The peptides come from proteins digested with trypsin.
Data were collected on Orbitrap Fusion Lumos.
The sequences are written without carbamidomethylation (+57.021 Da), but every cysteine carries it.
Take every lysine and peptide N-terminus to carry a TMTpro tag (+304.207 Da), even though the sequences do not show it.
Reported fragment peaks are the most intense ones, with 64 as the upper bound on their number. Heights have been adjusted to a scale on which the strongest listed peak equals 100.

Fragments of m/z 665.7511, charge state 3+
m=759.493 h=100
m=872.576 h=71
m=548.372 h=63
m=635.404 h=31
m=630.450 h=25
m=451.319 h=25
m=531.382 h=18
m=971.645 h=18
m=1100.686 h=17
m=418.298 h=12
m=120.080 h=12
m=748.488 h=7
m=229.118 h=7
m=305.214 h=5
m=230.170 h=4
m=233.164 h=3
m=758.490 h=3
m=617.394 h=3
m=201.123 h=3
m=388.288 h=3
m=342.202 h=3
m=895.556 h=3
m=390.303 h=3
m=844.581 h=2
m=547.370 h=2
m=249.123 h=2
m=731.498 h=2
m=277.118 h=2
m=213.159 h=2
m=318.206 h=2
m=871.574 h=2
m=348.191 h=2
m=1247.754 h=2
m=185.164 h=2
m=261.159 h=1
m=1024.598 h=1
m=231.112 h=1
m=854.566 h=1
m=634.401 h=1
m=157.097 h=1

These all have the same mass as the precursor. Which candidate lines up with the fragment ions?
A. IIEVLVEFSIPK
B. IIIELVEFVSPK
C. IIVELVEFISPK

IIVELVEFISPK, option C. Tally of matched b and y ions: 12 for A, 6 for B and 15 for C.

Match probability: 99%
Marked peaks: 120.080 imm. F | 185.164 internal IV-CO | 201.123 internal IS | 213.159 internal IV | 229.118 internal VE | 233.164 internal FI-CO | 249.123 internal EF-CO | 261.159 internal FI | 277.118 internal EF | 305.214 tag ion | 318.206 y3^2+ | 342.202 internal IVE | 348.191 internal FIS | 390.303 a1 | 418.298 b1 | 451.319 y1 | 531.382 b2 | 548.372 y2 | 617.394 y3-H2O | 630.450 b3 | 635.404 y3 | 731.498 a4 | 748.488 y4 | 759.493 b4 | 844.581 a5 | 854.566 b5-H2O | 872.576 b5 | 895.556 y5 | 971.645 b6 | 1024.598 y6 | 1100.686 b7 | 1247.754 b8